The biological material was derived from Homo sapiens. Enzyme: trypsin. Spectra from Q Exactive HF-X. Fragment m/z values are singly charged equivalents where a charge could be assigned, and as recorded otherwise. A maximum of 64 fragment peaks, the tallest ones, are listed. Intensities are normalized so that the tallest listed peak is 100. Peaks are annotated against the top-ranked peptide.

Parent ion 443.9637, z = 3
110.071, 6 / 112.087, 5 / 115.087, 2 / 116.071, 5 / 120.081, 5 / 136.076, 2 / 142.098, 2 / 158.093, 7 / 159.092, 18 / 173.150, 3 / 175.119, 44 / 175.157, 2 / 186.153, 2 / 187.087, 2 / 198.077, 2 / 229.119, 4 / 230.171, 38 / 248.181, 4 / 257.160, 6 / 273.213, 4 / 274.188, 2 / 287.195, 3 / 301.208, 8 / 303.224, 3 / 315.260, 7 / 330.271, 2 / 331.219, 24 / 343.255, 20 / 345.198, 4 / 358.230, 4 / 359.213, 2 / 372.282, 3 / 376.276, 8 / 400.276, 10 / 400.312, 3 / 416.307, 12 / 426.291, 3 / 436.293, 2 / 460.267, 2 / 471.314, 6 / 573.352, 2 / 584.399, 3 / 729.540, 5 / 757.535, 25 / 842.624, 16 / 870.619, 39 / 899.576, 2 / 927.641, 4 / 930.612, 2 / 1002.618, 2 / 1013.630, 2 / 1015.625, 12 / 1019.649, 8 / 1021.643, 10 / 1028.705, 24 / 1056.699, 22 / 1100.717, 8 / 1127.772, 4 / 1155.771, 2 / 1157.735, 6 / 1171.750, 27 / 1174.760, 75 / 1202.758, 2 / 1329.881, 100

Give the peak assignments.
immonium R-NH3 at 112.087; y1-NH3 at 158.093; immonium W at 159.092; y1 at 175.119; whole tag at 230.171; y2-NH3 at 257.160; a1 at 273.213; y2 at 274.188; b1 at 301.208; a2 at 372.282; b2 at 400.276; y3 at 460.267; y4 at 573.352; a3 at 729.540; b3 at 757.535; a4 at 842.624; b4 at 870.619; y5 at 930.612; a5 at 1028.705; b5 at 1056.699; a6 at 1127.772; b6 at 1155.771; p at 1329.881

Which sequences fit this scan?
{"(tmt)-AVK(tmt)LWVR": "high"}